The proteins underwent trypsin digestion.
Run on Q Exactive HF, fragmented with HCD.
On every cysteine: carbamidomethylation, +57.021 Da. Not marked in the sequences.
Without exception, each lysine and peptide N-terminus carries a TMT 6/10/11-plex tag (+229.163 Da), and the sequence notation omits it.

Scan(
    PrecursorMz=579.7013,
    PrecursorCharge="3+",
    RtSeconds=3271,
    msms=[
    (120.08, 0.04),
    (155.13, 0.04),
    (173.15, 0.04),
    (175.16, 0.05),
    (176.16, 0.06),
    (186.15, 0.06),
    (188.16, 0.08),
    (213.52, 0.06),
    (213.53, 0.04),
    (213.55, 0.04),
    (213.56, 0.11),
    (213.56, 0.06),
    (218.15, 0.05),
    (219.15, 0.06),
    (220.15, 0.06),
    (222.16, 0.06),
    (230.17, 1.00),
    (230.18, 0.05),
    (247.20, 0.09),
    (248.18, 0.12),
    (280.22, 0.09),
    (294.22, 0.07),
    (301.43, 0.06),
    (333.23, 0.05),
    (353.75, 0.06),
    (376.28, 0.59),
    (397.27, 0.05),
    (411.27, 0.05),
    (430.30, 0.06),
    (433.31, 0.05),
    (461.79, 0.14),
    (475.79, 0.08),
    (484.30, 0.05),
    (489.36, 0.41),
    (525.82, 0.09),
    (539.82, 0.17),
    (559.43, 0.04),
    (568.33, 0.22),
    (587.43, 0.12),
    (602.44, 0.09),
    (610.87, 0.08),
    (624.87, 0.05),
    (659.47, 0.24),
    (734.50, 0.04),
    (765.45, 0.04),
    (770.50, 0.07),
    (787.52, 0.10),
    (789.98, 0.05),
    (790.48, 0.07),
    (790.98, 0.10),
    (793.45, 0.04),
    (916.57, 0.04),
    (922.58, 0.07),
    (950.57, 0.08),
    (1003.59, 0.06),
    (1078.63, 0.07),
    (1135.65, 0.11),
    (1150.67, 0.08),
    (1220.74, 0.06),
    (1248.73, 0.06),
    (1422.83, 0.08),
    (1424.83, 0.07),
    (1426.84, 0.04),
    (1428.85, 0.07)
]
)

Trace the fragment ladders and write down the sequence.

The 3+ precursor ion, m/z 579.7013, has neutral mass 1736.082 Da.

Series: y; read from: C-terminus; start: water plus a proton (19.018):
y1 376.28: +357.26 = K(+229.16)
y2 489.36: +113.08 = L/I
y3 602.44: +113.08 = L/I
y4 659.47: +57.03 = G
y5 787.52: +128.05 = Q
y6 916.57: +129.05 = E
y7 1003.59: +87.02 = S
y8 1150.67: +147.08 = F
Whole peptide (MH+) minus the last y ion: 586.42 = K(+229.16) with the terminal +229.16

The b ladder begins at 1.007 (a proton) and is read from the N-terminus:
b1 587.43: +586.42 = K(+229.16) with the terminal +229.16
b2 734.50: +147.07 = F
b4 950.57: +216.07 = a gap that fits D + T, or E + S (order open)
b5 1078.63: +128.06 = Q
b6 1135.65: +57.02 = G
b7 1248.73: +113.08 = L/I
Whole peptide (MH+, less water) minus the last b ion: 470.35 = a gap that fits K(+229.16) + L/I (order open)

Assigned peptide KFSEQGLLK, theoretical mass 1736.080 Da. The mass differences alone cannot distinguish L from I.

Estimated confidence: 0.99
Peak assignments: 120.08 immonium F, 230.17 whole tag, 294.22 b1^2+, 376.28 y1, 411.27 b3^2+, 475.79 b4^2+, 489.36 y2, 539.82 b5^2+, 559.43 a1, 568.33 b6^2+, 587.43 b1, 602.44 y3, 624.87 b7^2+, 659.47 y4, 734.50 b2, 770.50 y5-17, 787.52 y5, 916.57 y6, 922.58 a4, 950.57 b4, 1003.59 y7, 1078.63 b5, 1135.65 b6, 1150.67 y8, 1220.74 a7, 1248.73 b7